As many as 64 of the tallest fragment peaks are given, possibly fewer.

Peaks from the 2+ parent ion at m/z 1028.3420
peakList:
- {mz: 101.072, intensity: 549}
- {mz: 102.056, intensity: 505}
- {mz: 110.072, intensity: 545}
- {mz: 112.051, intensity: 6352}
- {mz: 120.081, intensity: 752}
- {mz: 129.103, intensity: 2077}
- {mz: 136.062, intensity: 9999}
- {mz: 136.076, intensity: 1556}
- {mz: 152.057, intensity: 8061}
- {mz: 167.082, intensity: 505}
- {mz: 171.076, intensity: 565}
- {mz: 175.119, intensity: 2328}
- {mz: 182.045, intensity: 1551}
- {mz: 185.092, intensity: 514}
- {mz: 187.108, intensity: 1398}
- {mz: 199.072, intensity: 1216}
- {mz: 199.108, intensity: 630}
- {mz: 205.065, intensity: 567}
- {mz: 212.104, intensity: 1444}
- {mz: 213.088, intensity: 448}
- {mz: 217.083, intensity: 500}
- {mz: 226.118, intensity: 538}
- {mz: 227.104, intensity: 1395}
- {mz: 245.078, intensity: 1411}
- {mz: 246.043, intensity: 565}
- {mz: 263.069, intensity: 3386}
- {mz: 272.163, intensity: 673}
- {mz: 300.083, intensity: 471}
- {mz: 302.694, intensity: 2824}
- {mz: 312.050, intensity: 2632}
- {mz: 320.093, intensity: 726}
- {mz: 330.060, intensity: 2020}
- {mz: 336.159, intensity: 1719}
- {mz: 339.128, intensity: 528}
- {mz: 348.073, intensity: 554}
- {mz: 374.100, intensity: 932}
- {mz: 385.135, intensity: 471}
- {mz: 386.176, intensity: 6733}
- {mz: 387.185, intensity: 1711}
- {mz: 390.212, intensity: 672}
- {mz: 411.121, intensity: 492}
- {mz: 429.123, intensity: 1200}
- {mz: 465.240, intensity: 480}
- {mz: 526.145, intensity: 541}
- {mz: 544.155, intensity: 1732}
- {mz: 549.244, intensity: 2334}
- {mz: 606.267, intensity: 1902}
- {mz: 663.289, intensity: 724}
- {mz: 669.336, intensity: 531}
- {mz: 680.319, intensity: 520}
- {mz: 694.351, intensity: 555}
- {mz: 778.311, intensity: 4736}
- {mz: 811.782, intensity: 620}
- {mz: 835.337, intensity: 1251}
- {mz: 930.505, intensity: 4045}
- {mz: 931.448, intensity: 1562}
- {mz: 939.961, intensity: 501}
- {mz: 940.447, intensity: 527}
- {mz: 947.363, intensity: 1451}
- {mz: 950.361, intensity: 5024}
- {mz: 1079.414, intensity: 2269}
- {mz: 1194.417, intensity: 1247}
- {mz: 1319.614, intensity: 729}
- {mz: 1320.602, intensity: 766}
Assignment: RGGDYGGDGDEDS[Phospho]DEDM[Oxidation]GL
Reliability: 99%
Modifications: phosphorylation on S13 and oxidation on M17 | Elemental formula: C75H111N22O42PS | Calculated mass: 2054.6685 Da | Mass error: +0.5 ppm | Intensity explained: 30% | Bond coverage: 10 of 18 | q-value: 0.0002 | From protein: DNA replication complex GINS protein psf2 (drc-2, Q7SAA9) | Protein's organism: Neurospora crassa | Measured neutral mass: 2054.669 Da | Stretches of unproven order: R1-D4, S13-D16, M17-L19
Assigned peaks:
immonium E	102.056
immonium Y	136.076
y3-CH4SO	272.163
int. DM[Oxidation]G	320.093
y3	336.159
b4	386.176
b5	549.244
b6	606.267
b7	663.289
b8	778.311
b16-H3PO4++	811.782
b9	835.337
b10	950.361
b11	1079.414
b12	1194.417

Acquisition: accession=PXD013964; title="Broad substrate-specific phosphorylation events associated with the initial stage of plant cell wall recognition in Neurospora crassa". Organism(s): Neurospora crassa. Sample details: strain: FGSC 2489; genotype: wild type; medium: Vogel's salts, pre-grown on 2% sucrose; treatment: cellobiose; dose: 0.5%; time: 2 minute; extract: IMAC phosphopeptide enrichment. The digestion used trypsin. Spectra from Q Exactive.